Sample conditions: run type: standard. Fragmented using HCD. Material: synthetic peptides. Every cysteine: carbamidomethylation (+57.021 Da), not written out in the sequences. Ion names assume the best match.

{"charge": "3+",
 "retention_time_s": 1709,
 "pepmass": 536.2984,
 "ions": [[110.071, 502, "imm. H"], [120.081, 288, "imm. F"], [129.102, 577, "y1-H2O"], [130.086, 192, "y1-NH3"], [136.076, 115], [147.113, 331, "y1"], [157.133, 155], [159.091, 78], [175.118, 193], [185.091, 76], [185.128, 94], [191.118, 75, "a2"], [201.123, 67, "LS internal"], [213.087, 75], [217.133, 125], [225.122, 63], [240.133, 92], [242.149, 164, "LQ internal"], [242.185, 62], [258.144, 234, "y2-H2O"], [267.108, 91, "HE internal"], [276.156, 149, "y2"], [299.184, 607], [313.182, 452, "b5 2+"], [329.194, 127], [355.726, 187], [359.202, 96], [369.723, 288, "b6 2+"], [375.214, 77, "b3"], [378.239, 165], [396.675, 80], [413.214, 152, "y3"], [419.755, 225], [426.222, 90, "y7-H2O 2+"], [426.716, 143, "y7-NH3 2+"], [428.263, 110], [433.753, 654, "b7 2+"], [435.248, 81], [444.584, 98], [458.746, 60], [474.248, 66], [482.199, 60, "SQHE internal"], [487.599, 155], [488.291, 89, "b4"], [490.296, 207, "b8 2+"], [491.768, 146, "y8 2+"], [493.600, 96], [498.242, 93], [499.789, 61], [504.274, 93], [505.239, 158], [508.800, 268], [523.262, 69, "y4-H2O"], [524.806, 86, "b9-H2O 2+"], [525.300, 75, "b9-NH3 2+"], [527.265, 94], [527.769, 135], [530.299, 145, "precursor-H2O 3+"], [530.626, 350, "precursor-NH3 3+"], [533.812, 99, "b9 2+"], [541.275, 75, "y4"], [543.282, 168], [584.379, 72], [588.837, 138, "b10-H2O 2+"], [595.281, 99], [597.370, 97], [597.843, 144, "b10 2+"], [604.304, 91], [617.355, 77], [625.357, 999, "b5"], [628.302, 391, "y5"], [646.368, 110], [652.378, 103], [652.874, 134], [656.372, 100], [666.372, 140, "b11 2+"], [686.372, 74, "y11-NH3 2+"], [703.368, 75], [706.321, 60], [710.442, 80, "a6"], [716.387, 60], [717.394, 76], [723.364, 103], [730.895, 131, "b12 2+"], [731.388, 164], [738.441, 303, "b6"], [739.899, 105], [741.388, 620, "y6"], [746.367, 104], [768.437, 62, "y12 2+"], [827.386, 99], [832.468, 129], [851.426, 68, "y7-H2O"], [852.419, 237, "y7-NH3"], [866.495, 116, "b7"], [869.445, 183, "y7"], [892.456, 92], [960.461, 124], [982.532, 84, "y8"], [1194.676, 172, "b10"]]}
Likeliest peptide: AFRLHLQLSQHEK - 99%
Modified residues: none
Elemental formula: C72H115N23O19
Monoisotopic mass: 1605.8740 Da
Mass error: -0.4 ppm
Measured neutral mass: 1605.873 Da
Residues whose order the peaks leave open: F2-R3